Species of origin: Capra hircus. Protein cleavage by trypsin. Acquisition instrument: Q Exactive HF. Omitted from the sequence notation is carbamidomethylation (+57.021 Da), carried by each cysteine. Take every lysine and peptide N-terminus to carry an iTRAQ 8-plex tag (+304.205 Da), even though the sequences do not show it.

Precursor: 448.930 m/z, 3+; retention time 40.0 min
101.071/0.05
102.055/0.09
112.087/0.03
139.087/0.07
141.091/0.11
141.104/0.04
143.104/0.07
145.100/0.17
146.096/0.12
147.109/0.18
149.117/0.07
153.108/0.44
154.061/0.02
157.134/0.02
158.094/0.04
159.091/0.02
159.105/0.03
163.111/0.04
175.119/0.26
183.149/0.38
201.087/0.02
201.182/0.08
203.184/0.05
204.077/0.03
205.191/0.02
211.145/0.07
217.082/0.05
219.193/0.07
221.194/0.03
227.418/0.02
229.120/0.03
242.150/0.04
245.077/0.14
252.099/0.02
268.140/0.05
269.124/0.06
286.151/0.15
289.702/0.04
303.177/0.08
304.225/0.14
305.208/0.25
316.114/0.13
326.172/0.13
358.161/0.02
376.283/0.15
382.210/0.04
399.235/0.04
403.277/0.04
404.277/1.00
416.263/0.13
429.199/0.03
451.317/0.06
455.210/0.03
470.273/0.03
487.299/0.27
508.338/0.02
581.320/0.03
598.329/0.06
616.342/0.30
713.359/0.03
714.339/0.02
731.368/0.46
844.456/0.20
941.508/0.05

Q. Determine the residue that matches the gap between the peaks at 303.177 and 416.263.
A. Gap: 113.086 | Match: leucine or isoleucine (L/I) | Residue mass: 113.084

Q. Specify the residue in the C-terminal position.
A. R = arginine.

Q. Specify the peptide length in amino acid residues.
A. 9 residues in total.

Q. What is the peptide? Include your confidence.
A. VPLDEALQR
Est. probability: 99%

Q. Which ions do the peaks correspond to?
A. Q immonium = 101.071; E immonium = 102.055; R-NH3 immonium = 112.087; y1-NH3+ = 158.094; y1+ = 175.119; internal-PL-CO = 183.149; internal-EA = 201.087; internal-PL = 211.145; internal-DE-CO = 217.082; internal-LD = 229.120; internal-LQ = 242.150; internal-DE = 245.077; y2-NH3+ = 286.151; y2+ = 303.177; internal-DEA = 316.114; internal-PLD = 326.172; internal-LDE = 358.161; a1+ = 376.283; y3-NH3+ = 399.235; b1+ = 404.277; y3+ = 416.263; internal-LDEA = 429.199; y4-NH3+ = 470.273; y4+ = 487.299; y5-H2O+ = 598.329; y5+ = 616.342; y6-H2O+ = 713.359; y6-NH3+ = 714.339; y6+ = 731.368; y7+ = 844.456; y8+ = 941.508

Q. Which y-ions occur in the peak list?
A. y1, y2, y3, y4, y5, y6, y7 and y8.

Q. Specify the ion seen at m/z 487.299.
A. That peak, m/z 487.299, is y4+: the last 4 residues (ALQR), charge 1+.

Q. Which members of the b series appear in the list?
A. b1.

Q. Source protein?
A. Plectin (PLEC, A0A452FMX3), residues 4009 to 4017; the same sequence is also encoded elsewhere (other genes: 10).